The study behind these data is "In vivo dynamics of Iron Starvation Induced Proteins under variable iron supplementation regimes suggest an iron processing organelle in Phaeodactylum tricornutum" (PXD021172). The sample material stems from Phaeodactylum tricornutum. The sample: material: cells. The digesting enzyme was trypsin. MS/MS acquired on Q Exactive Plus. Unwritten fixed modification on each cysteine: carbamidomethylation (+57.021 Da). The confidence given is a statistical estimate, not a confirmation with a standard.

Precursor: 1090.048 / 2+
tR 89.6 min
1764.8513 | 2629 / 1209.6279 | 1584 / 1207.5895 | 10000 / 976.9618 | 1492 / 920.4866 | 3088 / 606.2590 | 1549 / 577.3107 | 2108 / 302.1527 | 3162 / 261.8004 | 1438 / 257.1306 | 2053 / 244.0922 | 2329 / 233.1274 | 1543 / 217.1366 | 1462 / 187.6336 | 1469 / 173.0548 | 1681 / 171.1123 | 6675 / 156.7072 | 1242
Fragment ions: 577.3107 is y5 | 920.4866 is y8 | 1764.8513 is y15 | 171.1123 is b2 | 302.1527 is b3
Leading candidate: AVMITNDNITWTIETLMGR, 0.90
Modifications: none; Elemental formula: C94H155N25O30S2; Monoisotopic mass: 2178.0813 Da; Share of listed intensity explained: 39%; Protein's organism: Phaeodactylum tricornutum